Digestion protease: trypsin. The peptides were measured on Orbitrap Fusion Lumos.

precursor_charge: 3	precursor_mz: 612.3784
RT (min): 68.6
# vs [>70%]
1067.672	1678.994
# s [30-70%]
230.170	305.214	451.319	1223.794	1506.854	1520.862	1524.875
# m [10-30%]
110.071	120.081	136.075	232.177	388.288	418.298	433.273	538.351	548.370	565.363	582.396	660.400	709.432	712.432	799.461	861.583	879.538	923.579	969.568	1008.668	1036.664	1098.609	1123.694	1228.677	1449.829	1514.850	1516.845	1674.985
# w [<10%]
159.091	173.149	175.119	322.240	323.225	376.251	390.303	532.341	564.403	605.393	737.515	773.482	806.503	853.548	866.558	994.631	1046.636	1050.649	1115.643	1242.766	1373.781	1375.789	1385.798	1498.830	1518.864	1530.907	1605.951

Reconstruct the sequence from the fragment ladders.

The neutral mass calculated from the precursor m/z 612.3784 and charge 3+ is 1834.113 Da.

From a start of water plus a proton (19.018), the y ions read from the C-terminal end:
y1 451.319: +432.301 = K(+304.21)
y2 565.363: +114.044 = N
y3 712.432: +147.069 = F
y4 799.461: +87.029 = S
y6 969.568: +170.107 = a gap, perhaps A + V, or G + L/I
y7 1098.609: +129.041 = E
Mass difference, last y ion to MH+: 736.51 = K(+304.21) with the terminal +304.21

b ladder, starting at 1.007 for a proton, read from the N-terminus:
b1 737.515: +736.508 = K(+304.21) with the terminal +304.21
b2 866.558: +129.043 = E
b3 923.579: +57.021 = G
b4 1036.664: +113.085 = L/I
b5 1123.694: +87.030 = S
Delta mass, final b ion to full peptide (MH+ minus water): 693.42 = unidentified residues

Match = [TMTpro]-K[TMTpro]EGLSFNK[TMTpro], mass (calc.) = 1834.113 Da. Note that the steps do not separate L from I.

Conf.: near certain, 99%
Peak assignments:
120.081,imm(F)
305.214,intact tag
451.319,y1
565.363,y2
712.432,y3
737.515,b1
799.461,y4
866.558,b2
923.579,b3
969.568,y6
1008.668,a4
1036.664,b4
1098.609,y7
1123.694,b5